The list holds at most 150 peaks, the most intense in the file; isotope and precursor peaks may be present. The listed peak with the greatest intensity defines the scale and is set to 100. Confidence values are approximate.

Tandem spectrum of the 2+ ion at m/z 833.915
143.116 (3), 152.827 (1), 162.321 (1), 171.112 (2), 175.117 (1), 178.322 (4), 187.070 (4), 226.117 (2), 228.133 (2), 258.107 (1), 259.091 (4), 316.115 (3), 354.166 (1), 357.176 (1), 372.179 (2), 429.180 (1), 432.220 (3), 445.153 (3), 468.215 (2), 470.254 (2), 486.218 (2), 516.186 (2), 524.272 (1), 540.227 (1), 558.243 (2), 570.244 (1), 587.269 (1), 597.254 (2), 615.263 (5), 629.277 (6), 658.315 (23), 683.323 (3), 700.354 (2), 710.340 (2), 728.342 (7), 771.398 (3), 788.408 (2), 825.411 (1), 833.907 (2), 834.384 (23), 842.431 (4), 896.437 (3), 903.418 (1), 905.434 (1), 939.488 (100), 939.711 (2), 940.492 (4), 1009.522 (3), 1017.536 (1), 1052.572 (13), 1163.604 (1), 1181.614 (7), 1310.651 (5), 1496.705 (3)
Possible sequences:
  AVGEEELPALPEGAER: 0.99
Monoisotopic mass: 1665.8210 Da
Share of listed intensity explained: 79%
Bonds covered: 11 of 15
From protein: RNA helicase (FGENESH: predicted gene_2.18, A0A0K3C806)
Protein positions: 735-750
Species: Rhodotorula toruloides
Neutral mass: 1665.815 Da
Assigned peaks: 175.117: y1, 432.220: y4, 658.315: y6, 771.398: y7, 842.431: y8, 939.488: y9, 470.254: y9 2+, 1052.572: y10, 1181.614: y11, 1310.651: y12, 1496.705: y14, 171.112: b2, 228.133: b3, 357.176: b4, 486.218: b5, 615.263: b6, 728.342: b7, 825.411: b8, 896.437: b9, 1009.522: b10, 1163.604: y11-H2O, 468.215: b5-H2O, 597.254: b6-H2O, 710.340: b7-H2O, 143.116: a2, 587.269: a6, 700.354: a7, 187.070: int(GE), 258.107: int(EGA), 259.091: int(EE), 316.115: int(GEE), 445.153: int(GEEE), 940.492: y9 isotope

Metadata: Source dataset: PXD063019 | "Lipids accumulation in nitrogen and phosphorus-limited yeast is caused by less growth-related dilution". The study's record names Yarrowia lipolytica and Rhodotorula toruloides. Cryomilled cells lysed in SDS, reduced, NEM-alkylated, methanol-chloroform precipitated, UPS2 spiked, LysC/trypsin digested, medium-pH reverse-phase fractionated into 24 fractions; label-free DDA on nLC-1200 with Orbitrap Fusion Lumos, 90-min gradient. Sample conditions: strain: IFO0880; material: cells; method: label-free data-dependent acquisition, Orbitrap Fusion Lumos. Peptides were generated by digestion with trypsin. Fragmentation was done with HCD.